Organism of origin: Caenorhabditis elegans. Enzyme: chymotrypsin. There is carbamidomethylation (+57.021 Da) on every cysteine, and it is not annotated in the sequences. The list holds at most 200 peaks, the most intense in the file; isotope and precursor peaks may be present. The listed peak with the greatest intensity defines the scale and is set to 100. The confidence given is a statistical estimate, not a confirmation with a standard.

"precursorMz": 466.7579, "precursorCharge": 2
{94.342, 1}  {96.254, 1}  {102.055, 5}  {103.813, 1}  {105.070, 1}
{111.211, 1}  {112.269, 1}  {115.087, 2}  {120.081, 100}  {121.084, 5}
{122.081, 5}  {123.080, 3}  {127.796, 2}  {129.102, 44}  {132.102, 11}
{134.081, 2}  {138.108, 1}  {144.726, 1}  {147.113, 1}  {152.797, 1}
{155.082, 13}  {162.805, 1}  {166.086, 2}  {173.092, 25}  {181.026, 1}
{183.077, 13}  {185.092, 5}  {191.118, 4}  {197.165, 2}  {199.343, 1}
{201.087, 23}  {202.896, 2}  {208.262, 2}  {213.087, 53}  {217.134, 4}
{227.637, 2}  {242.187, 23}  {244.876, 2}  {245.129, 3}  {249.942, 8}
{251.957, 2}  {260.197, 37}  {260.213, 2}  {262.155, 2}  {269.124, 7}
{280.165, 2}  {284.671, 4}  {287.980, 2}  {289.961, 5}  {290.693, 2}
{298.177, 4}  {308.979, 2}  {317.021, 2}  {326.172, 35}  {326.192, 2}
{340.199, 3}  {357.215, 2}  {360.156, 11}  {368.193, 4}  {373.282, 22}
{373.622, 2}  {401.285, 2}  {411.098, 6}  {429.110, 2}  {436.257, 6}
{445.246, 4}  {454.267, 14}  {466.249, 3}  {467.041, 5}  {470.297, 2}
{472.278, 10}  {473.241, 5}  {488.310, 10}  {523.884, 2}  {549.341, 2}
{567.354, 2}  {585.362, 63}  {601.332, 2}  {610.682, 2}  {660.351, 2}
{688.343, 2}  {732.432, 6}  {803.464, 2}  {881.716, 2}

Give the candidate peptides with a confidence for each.
EAFPDLKL
How sure: 99%

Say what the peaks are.
132.102: y1; 260.197: y2; 373.282: y3; 488.310: y4; 585.362: y5; 732.432: y6; 803.464: y7; 201.087: b2; 242.187: y2-H2O; 470.297: y4-H2O; 567.354: y5-H2O; 284.671: y5-NH3^2; 183.077: b2-H2O; 102.055: a1; 173.092: a2; 185.092: internal PD-CO; 213.087: internal PD; 217.134: internal FP-CO; 245.129: internal FP; 326.172: internal PDL; 357.215: internal DLK; 360.156: internal FPD; 454.267: internal PDLK; 473.241: internal FPDL; 120.081: immonium F; 121.084: immonium F M+1

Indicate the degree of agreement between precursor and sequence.
Compared with the calculated m/z (466.7580), the error amounts to -0.3 ppm.